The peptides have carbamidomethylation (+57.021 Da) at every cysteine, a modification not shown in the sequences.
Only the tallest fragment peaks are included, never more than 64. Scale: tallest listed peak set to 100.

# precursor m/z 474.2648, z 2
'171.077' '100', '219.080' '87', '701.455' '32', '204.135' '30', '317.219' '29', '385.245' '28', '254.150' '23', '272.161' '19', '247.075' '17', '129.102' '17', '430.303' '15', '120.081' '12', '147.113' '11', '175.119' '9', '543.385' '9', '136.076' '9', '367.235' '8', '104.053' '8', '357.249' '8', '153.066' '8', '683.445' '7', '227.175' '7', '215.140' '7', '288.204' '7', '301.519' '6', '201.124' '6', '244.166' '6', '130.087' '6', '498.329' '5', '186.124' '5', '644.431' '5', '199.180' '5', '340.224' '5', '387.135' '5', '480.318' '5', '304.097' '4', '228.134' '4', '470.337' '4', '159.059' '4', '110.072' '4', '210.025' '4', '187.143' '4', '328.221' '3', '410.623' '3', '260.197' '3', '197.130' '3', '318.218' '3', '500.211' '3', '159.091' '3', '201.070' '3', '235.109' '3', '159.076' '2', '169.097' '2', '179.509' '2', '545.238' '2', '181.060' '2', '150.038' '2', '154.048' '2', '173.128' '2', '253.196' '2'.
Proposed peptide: DMGTILIGK
Est. probability: 99%
Not ruled out: none found
Modified residues: none; Calculated monoisotopic mass: 946.5158 Da; Bonds covered: 7 of 8; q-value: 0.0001; Source protein: Tr-type G domain-containing protein (DPMN_181602, A0A9D4DE13); Residues: 374-382; Stretches of unproven order: D1-M2
Ions assigned:
- 219.08: a2+
- 701.46: y7+
- 204.14: y2+
- 317.22: y3+
- 385.25: internal-GTIL
- 254.15: internal-GTI-H2O
- 272.16: internal-GTI
- 247.08: b2+
- 129.10: y1-H2O+
- 430.30: y4+
- 147.11: y1+
- 543.39: y5+
- 104.05: Imm-M
- 683.45: y7-H2O+
- 227.18: internal-IL
- 215.14: internal-TI
- 130.09: y1-NH3+
- 186.12: y2-H2O+
- 644.43: y6+
- 199.18: internal-IL-CO
- 387.14: b4-H2O+
- 304.10: b3+
- 187.14: internal-TI-CO
- 328.22: internal-TIL
- 197.13: internal-TI-H2O
- 159.08: internal-GT

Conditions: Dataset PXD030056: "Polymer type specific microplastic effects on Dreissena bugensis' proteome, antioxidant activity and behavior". The sample derives from Dreissena rostriformis bugensis. The sample: material: digestive gland. The peptides come from proteins digested with trypsin. Tandem mass spectra were obtained on Q Exactive HF-X.